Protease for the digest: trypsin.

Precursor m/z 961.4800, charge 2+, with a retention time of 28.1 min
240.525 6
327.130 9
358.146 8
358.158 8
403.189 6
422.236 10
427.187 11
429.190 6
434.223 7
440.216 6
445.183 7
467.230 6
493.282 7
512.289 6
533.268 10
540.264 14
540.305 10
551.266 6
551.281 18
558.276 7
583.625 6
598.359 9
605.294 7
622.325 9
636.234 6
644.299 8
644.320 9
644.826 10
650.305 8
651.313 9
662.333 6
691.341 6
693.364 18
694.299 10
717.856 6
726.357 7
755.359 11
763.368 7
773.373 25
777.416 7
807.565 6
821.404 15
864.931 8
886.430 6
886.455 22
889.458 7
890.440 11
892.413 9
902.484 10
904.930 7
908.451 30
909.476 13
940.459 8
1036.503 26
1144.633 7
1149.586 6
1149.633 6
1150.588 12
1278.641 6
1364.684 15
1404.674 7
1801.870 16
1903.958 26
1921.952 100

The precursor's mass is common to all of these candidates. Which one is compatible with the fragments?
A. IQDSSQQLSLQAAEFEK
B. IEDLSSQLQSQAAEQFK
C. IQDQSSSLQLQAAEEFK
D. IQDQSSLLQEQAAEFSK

Answer: B

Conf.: almost certain
Marked peaks: 422.236: y3 | 551.281: y4 | 622.325: y5 | 693.364: y6 | 821.404: y7 | 908.451: y8 | 1036.503: y9 | 1149.586: y10 | 1364.684: y12 | 726.357: y13^2+ | 904.930: y16^2+ | 358.158: b3 | 558.276: b5 | 773.373: b7 | 886.455: b8 | 533.268: y4-H2O | 605.294: y5-NH3 | 890.440: y8-H2O | 717.856: y13-NH3^2+ | 540.264: b5-H2O | 755.359: b7-H2O | 1921.952: precursor